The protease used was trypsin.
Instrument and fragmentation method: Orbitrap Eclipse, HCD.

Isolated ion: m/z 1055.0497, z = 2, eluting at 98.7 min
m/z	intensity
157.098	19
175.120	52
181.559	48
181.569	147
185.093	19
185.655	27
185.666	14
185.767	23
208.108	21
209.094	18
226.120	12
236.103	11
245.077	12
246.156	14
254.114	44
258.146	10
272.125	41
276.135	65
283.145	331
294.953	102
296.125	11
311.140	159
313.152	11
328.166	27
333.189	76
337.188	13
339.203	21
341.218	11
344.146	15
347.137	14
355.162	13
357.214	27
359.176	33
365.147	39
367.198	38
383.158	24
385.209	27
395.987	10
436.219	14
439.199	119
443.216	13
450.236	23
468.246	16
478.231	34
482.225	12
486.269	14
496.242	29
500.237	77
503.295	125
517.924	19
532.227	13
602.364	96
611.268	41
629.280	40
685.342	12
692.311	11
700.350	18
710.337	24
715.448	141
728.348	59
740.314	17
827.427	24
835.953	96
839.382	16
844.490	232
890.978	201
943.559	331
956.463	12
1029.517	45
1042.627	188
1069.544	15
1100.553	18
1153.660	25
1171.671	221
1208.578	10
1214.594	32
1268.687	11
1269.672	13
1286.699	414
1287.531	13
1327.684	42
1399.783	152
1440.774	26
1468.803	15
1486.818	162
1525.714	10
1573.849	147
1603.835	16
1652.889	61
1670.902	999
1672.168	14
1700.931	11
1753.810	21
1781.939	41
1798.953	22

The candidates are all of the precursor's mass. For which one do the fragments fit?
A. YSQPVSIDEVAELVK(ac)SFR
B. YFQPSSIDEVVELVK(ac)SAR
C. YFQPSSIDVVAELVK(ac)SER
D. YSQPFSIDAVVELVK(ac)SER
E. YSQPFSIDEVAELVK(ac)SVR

B, which is YFQPSSIDEVVELVK(ac)SAR. The number of matched b and y ions is 1 for A, 19 for B, 11 for C, 5 for D and 7 for E.

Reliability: 0.99
Fragment annotation:
m/z 1670.90: y15
m/z 1286.70: y11
m/z 943.56: y8
m/z 283.15: a2
m/z 844.49: y7
m/z 1171.67: y10
m/z 890.98: y16-H2O++
m/z 1042.63: y9
m/z 1486.82: y13
m/z 311.14: b2
m/z 1399.78: y12
m/z 1573.85: y14
m/z 715.45: y6
m/z 503.30: y4
m/z 439.20: b3
m/z 835.95: y15++
m/z 602.36: y5
m/z 500.24: int PSSID
m/z 333.19: y3
m/z 276.14: int FQ
m/z 1652.89: y15-H2O
m/z 175.12: y1
m/z 254.11: int PSS-H2O
m/z 272.13: int PSS
m/z 1781.94: y16-NH3
m/z 629.28: int PSSIDE
m/z 357.21: int VK(ac)S
m/z 385.21: int PSSI
m/z 1153.66: y10-H2O
m/z 1798.95: y16
m/z 339.20: int VK(ac)S-H2O
m/z 157.10: int PS-CO
m/z 185.09: int PS
m/z 1468.80: y13-H2O
m/z 344.15: int DEV
m/z 246.16: y2
m/z 486.27: y4-NH3
m/z 443.22: int DEVV
m/z 1269.67: y11-NH3
m/z 245.08: int DE
m/z 226.12: int QP
m/z 1268.69: y11-H2O
m/z 692.31: b6-H2O
m/z 313.15: int QPS
m/z 258.15: int K(ac)S